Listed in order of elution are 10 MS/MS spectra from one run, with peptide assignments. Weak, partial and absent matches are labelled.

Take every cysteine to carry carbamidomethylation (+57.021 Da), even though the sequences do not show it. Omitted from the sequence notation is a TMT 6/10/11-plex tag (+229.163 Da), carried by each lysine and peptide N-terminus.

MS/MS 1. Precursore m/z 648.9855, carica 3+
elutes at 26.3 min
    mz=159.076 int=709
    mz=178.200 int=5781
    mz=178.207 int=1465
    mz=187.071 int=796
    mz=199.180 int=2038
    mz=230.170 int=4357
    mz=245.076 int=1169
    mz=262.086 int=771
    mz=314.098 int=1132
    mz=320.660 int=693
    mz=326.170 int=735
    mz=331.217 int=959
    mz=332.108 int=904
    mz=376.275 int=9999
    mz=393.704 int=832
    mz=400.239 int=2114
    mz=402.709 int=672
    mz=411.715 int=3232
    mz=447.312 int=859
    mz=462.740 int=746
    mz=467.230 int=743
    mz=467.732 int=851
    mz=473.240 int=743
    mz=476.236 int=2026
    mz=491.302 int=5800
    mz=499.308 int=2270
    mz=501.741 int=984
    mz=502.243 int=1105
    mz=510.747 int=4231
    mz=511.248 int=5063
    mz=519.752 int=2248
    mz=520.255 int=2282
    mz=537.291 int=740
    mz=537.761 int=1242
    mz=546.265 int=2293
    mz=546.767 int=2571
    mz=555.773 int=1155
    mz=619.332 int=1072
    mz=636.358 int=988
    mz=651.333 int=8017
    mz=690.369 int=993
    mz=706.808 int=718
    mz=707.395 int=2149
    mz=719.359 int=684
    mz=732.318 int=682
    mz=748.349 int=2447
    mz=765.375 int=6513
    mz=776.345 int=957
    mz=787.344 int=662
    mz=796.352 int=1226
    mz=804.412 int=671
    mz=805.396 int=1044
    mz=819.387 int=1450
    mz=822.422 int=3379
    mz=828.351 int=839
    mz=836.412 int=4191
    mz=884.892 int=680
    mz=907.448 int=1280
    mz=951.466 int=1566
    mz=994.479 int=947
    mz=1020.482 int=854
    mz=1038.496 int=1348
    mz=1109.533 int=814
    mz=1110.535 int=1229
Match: no reliable match

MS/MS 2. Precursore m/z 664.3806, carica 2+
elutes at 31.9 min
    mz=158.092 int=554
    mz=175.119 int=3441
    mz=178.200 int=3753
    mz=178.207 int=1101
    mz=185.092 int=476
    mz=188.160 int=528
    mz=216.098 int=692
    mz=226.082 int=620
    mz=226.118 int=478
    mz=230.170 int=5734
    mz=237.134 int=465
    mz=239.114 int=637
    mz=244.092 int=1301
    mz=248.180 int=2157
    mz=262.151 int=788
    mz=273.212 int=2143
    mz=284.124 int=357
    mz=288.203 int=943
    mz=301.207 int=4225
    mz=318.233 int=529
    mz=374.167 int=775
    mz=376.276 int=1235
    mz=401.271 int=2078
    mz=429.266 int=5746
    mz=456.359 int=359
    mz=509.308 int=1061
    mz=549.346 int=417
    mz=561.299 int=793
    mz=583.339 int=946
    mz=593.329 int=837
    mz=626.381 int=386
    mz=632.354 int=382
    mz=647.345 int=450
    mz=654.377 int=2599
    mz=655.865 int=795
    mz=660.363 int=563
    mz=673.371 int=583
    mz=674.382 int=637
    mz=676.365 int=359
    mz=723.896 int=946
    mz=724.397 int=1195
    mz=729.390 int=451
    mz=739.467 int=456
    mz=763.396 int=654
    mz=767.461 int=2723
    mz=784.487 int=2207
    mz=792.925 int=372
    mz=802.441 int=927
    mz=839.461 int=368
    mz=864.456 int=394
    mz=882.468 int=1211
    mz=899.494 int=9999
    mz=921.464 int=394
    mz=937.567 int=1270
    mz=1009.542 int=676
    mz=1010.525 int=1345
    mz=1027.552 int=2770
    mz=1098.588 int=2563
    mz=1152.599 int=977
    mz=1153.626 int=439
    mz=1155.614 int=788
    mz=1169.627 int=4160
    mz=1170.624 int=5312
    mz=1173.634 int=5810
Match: unidentified

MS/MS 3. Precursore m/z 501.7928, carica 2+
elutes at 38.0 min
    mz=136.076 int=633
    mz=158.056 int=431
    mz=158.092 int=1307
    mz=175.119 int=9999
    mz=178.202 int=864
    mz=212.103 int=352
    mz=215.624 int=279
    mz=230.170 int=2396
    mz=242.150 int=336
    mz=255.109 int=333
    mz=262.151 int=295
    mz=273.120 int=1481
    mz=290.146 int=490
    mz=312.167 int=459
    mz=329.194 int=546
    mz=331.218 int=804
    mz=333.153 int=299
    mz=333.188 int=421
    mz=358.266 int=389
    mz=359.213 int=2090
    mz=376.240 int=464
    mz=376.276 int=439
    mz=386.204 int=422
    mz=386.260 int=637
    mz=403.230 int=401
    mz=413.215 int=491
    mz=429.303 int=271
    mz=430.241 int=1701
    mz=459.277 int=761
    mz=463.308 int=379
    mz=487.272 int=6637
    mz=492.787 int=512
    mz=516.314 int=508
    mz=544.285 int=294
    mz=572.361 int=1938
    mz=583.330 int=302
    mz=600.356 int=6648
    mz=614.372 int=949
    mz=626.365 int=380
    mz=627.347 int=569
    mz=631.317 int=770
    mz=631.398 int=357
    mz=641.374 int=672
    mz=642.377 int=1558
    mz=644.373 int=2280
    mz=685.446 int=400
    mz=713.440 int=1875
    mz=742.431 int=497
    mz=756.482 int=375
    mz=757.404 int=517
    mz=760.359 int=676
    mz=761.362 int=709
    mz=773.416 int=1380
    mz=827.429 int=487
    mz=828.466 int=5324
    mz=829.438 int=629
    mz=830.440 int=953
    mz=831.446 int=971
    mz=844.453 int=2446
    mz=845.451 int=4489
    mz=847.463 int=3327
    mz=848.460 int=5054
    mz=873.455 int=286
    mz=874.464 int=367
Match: no reliable match
A peptide near this m/z would explain some peaks: GVDLQESNPASR (3+), giving 175.119 = y1, 262.151 = y2, 333.188 = y3, 386.260 = b2, 430.241 = y4, 544.285 = y5, 614.372 = b4, 631.317 = y6, 742.431 = b5, 760.359 = y7

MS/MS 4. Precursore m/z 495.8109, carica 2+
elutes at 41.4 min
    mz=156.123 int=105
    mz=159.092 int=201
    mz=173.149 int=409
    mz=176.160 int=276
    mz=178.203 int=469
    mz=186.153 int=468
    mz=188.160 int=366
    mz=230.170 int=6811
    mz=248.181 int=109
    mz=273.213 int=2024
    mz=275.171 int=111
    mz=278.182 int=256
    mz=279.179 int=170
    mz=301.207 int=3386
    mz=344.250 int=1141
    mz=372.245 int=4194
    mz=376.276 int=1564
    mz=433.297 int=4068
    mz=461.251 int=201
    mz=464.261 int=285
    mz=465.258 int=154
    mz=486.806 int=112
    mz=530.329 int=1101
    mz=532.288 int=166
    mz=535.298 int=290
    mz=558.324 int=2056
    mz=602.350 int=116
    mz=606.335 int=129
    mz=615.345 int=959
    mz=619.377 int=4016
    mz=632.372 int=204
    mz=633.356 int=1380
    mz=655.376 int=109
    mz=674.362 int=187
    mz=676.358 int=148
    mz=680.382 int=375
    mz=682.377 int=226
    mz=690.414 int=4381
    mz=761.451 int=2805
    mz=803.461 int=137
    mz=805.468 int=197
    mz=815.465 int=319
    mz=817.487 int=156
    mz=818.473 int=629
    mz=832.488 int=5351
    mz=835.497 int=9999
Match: not identified

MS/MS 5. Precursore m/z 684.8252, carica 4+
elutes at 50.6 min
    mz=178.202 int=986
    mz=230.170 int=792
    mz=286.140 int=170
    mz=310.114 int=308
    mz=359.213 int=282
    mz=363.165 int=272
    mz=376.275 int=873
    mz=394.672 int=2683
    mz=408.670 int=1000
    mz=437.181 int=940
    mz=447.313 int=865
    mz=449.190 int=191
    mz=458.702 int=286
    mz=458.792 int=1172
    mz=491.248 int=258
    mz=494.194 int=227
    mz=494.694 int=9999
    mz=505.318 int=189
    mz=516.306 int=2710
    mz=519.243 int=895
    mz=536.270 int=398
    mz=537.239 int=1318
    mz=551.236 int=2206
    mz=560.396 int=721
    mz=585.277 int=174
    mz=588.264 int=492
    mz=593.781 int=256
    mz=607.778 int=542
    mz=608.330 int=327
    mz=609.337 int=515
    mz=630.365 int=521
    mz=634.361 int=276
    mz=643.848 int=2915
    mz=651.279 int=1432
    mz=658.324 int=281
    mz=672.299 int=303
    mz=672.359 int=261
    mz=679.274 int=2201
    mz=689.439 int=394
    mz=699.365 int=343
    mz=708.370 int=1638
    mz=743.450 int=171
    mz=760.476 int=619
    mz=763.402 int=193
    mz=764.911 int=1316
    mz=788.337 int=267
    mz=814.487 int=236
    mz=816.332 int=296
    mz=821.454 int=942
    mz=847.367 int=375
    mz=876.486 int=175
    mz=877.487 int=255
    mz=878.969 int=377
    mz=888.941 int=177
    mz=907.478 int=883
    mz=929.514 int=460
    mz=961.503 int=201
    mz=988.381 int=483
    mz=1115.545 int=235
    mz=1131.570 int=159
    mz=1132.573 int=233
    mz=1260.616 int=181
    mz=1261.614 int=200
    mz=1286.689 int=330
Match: no confident match

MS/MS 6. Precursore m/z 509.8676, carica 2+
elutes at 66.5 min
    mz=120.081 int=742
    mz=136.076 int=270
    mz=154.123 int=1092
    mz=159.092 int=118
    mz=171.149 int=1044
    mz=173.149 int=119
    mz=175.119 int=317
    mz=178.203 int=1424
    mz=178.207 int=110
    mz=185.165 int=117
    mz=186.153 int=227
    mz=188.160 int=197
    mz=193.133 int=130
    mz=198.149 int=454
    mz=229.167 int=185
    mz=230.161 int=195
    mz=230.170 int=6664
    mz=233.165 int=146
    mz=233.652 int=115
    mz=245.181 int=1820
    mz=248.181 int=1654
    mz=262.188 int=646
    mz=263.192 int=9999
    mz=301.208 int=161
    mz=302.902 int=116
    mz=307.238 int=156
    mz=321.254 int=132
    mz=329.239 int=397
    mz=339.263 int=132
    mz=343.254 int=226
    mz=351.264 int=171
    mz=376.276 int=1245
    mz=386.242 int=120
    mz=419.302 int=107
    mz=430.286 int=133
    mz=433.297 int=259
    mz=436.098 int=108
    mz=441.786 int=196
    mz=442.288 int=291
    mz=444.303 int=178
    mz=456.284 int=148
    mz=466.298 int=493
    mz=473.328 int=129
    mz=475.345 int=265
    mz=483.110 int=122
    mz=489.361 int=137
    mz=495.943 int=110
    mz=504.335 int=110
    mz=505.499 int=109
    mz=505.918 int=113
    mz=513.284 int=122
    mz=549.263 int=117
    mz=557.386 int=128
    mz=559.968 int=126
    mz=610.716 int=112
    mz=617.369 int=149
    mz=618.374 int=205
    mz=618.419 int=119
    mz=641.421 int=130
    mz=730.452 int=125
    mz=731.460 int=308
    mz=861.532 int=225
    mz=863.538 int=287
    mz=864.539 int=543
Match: unidentified

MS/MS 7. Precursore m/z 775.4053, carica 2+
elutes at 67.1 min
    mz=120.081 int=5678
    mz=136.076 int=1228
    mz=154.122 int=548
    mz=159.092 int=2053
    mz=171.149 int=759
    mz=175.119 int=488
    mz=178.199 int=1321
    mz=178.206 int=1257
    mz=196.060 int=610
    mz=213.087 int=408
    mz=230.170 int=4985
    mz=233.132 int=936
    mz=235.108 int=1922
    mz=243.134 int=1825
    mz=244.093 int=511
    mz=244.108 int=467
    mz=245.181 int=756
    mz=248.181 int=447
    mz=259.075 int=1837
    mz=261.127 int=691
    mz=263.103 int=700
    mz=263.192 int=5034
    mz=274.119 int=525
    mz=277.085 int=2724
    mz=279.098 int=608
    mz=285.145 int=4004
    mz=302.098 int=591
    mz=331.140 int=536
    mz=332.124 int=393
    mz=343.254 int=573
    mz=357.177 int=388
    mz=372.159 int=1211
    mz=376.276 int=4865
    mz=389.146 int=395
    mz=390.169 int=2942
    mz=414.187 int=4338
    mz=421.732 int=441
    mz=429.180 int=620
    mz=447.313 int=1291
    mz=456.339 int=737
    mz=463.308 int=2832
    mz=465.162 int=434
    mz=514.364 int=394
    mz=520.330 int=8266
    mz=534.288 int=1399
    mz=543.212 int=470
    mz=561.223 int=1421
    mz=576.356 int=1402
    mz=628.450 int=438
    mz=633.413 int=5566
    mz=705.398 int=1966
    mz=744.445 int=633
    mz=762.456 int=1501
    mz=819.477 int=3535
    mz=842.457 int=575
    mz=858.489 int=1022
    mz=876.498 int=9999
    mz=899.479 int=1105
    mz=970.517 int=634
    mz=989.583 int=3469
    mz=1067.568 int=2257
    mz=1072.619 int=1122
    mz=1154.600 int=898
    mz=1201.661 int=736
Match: no confident match

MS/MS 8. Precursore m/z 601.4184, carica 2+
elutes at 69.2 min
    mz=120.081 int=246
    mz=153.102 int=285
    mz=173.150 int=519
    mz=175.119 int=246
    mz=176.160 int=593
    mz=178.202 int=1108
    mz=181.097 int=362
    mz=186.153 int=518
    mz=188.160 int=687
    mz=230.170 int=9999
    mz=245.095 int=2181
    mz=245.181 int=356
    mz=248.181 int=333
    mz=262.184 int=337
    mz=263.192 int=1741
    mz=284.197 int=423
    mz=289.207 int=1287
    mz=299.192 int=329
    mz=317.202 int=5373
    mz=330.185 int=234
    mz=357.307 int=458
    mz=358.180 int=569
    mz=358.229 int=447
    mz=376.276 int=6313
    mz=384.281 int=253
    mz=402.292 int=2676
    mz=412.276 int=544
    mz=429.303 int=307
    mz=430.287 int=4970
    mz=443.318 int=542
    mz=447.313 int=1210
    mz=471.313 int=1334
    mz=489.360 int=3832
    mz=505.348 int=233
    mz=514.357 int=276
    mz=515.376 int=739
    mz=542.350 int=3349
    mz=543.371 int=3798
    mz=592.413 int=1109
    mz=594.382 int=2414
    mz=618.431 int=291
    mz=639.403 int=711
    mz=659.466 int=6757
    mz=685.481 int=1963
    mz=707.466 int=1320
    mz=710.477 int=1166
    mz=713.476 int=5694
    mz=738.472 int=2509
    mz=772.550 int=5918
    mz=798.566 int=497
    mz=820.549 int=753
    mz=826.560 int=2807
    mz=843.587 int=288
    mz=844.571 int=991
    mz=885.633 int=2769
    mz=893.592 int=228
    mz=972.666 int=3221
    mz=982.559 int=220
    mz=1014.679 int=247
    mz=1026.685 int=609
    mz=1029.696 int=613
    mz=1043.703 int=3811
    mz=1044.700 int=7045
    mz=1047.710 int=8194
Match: SILGLLK
Estimated confidence: low
Interpreted peaks: 230.170 = tag ion, 659.466 = y4, 376.276 = y1, 772.550 = y5, 713.476 = b5, 317.202 = b1, 430.287 = b2, 489.360 = y2, 543.371 = b3, 826.560 = b6, 885.633 = y6, 402.292 = a2, 685.481 = a5, 289.207 = a1, 592.413 = p-H2O++, 515.376 = a3, 412.276 = b2-H2O, 443.318 = y6++, 798.566 = a6, 284.197 = internal ILG
Probably co-isolated: AGLAPVPM(ox)IIFAK (3+), giving 358.229 = b2, 447.313 = y2, 471.313 = b3, 542.350 = b4, 594.382 = y3, 639.403 = b5, 707.466 = y4, 738.472 = b6, 820.549 = y5, 982.559 = b8

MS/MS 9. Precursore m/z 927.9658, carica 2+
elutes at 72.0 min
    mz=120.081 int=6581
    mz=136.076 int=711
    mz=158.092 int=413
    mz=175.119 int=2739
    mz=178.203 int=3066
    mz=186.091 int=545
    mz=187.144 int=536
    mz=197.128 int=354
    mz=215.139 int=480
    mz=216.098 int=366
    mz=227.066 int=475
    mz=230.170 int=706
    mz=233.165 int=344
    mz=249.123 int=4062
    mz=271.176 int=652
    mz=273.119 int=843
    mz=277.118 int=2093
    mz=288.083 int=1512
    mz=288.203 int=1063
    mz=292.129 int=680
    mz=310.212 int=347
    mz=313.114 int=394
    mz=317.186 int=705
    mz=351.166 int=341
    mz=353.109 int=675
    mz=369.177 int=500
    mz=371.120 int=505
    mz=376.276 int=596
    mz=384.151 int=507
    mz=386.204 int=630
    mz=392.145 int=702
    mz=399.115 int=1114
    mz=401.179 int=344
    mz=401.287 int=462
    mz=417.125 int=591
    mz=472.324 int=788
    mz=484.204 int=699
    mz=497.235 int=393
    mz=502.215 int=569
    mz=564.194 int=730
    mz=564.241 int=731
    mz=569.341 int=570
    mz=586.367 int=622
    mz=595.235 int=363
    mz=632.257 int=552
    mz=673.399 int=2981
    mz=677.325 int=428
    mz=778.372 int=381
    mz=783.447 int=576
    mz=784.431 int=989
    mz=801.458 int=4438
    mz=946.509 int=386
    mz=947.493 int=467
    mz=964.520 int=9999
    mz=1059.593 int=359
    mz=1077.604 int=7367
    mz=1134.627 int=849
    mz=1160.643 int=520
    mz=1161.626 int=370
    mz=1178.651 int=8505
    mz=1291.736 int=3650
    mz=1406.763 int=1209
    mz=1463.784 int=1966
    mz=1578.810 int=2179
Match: no peptide assigned

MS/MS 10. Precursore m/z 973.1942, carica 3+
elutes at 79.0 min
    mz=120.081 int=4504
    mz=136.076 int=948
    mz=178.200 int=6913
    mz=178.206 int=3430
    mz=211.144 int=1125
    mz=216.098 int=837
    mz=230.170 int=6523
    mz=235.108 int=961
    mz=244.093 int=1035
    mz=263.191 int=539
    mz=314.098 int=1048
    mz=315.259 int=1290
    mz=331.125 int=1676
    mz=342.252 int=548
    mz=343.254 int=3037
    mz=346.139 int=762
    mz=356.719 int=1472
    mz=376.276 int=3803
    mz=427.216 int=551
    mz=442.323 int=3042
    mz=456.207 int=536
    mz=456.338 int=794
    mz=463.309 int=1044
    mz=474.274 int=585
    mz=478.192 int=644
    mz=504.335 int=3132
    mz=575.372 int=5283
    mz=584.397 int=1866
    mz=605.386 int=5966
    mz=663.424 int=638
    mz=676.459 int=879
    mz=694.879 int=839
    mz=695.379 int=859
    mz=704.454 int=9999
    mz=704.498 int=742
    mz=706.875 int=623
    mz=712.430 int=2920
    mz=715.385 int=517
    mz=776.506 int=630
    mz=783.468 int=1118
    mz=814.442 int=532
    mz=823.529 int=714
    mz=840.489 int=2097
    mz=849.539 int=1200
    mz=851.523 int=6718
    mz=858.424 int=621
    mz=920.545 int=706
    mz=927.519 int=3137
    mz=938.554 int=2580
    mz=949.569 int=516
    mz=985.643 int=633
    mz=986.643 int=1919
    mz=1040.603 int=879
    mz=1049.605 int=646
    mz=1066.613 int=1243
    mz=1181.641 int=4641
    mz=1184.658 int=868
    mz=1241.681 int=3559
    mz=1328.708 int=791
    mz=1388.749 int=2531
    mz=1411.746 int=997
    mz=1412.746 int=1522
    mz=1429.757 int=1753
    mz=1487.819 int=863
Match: not identified
A peptide near this m/z would explain some peaks: LVYVFSQDFTVFGGSLSGAHAQK (3+), giving 376.276 = y1, 442.323 = b2, 504.335 = y2, 575.372 = y3, 605.386 = b3, 704.454 = b4, 712.430 = y4, 783.468 = y5, 840.489 = y6, 851.523 = b5, 927.519 = y7, 938.554 = b6, 1040.603 = y8, 1066.613 = b7, 1181.641 = b8, 1184.658 = y10, 1241.681 = y11, 1328.708 = b9, 1388.749 = y12, 1429.757 = b10, 1487.819 = y13

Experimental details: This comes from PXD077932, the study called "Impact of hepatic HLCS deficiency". organism=Mus musculus. Experimental condition: run type: fraction series; material: liver; genotype: Hlcs floxed; time: 24 h fasted; tmt mix: eGFP-injected control and iCre-injected Hlcs liver knockout; fraction: 24. Cleaved with trypsin. Recorded with HCD fragmentation (instrument: Orbitrap Fusion Lumos).